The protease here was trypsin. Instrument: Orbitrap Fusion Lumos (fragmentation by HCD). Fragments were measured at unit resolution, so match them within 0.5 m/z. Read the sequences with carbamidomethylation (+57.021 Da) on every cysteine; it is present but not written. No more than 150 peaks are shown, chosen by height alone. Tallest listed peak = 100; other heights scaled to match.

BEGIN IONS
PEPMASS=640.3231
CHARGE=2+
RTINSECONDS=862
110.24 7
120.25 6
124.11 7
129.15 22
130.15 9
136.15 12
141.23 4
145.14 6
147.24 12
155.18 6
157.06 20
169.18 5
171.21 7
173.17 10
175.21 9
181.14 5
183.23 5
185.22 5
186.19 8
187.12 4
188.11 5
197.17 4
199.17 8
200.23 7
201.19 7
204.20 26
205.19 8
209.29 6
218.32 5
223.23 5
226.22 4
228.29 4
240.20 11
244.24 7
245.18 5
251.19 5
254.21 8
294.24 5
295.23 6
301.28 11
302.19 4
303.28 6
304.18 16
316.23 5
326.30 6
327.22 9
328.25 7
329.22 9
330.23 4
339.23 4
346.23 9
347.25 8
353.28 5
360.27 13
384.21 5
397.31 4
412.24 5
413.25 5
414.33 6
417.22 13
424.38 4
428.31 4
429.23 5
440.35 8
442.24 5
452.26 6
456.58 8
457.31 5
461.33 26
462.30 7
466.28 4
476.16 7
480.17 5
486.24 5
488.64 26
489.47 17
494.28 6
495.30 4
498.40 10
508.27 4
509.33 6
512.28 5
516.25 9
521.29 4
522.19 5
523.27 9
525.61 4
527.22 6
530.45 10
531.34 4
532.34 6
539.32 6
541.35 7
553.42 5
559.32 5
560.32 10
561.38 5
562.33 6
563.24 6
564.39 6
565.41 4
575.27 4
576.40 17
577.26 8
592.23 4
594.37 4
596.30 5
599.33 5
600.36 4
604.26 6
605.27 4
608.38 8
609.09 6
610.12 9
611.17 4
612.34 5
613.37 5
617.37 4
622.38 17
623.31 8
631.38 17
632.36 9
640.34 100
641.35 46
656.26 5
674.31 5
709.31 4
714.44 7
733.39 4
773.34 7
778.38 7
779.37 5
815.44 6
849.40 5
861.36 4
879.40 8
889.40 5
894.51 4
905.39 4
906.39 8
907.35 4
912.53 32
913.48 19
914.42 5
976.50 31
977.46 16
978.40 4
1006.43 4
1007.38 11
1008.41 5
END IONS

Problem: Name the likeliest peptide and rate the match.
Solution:
1. VGM[Oxidation]PTM[Oxidation]AVTGVGK (confidence 0.99)

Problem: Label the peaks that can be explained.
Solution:
a2 129.15
y1 147.24
b2 157.06
y2-18 186.19
y2 204.20
y3 303.28
b3 304.18
y4 360.27
y5 461.33
y5 isotope 462.30
y6 560.32
y6 isotope 561.38
y8 778.38
y10 976.50

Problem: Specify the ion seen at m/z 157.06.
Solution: m/z 157.06 is assigned as b2, that is, the first 2 residues (VG), charge 1+.

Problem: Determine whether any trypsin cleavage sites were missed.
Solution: Missed sites: 0.

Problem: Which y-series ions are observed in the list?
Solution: y1, y2, y3, y4, y5, y6, y8 and y10.